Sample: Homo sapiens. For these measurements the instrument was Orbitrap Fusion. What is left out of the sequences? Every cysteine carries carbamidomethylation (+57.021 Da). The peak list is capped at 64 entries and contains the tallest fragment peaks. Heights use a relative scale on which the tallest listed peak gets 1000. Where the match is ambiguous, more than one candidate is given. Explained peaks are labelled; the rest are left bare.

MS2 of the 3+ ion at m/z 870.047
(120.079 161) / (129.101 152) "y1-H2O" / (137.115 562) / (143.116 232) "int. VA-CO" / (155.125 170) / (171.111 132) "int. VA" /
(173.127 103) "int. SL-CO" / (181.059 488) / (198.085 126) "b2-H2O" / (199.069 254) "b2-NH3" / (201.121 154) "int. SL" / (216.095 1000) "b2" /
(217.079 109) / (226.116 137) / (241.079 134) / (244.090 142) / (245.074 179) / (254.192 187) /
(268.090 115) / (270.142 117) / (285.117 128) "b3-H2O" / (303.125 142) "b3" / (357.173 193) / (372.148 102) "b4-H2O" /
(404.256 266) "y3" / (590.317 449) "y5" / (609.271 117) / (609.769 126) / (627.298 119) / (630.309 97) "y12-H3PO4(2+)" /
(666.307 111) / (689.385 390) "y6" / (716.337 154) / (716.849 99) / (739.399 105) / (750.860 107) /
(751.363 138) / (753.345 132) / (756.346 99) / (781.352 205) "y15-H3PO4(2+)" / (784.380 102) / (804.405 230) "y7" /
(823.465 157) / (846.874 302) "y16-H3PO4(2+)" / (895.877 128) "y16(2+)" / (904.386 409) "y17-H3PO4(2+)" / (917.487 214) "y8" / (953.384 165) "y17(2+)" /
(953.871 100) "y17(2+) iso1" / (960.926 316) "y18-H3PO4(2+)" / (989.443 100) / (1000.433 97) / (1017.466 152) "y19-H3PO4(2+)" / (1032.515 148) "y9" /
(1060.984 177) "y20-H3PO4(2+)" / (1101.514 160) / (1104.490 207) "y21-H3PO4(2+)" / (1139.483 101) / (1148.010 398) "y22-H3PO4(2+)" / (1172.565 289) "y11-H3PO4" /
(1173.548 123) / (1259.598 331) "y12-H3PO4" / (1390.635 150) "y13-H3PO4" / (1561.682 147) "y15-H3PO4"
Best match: SQSSSLLDMGNMSAS[Phospho]DLDVADRTK
Assignment confidence: probable, 90%
Runners-up: SQSSSLLDMGNMS[Phospho]ASDLDVADRTK - unlikely, 10%
These differ only in where the modification sits.
Modified residues: phosphorylation on S15
Cleavages seen: 10 of 23
Organism: Homo sapiens
Neutral mass: 2607.119 Da
Residues whose order the peaks leave open: S1-Q2, S4-L7, M9-S15, A20-D21, R22-K24